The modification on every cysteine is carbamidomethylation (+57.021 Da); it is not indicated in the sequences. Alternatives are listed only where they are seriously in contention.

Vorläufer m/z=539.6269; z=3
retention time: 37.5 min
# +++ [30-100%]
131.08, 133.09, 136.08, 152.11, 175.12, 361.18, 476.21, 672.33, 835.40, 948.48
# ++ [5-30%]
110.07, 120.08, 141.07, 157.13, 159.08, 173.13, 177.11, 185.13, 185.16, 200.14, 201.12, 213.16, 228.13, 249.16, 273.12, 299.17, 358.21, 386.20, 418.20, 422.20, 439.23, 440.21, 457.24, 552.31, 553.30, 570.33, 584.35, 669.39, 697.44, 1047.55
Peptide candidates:
1) SANIALVLYK(+68.03)DGER (confidence 99%)
Modifications: crotonylation on K10 | Chemical formula: C72H117N19O23 | Monoisotopic mass: 1615.8570 Da | Error: +1.2 ppm | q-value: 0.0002 | Protein match: Large ribosomal subunit protein uL2 (rplB, P60424) | Position in protein: 88-101 | Species: Escherichia coli | Neutral mass: 1615.859 Da
Identified fragments: y1 = 175.12, y3 = 361.18, y4 = 476.21, y5 = 672.33, y6 = 835.40, y6++ = 418.20, y7 = 948.48, y8 = 1047.55, b2 = 159.08, b3 = 273.12, b4 = 386.20, b5 = 457.24, b6 = 570.33, b7 = 669.39, b2-H2O = 141.07, b5-H2O = 439.23, b5-NH3 = 440.21, b6-H2O = 552.31, b6-NH3 = 553.30, a2 = 131.08, a4 = 358.21, internal IA-CO = 157.13, internal IA = 185.13, internal LV-CO = 185.16, internal NI-CO = 200.14, internal LV = 213.16, internal NI = 228.13, internal ANI = 299.17, Y immonium = 136.08

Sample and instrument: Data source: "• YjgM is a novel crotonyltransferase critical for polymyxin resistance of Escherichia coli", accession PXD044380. Source organism: Escherichia coli. Whole-cell protein digested with trypsin; crotonyl-lysine peptides enriched with anti-crotonyl resin; nanoLC on a 15 cm C18 column with a 40 min gradient; NSI Q Exactive Plus MS/MS. The sample: material: whole-cell protein; genotype: wild type; extract: crotonyl-lysine peptide enrichment. Digestion was done with trypsin. Ion dissociation was performed by HCD.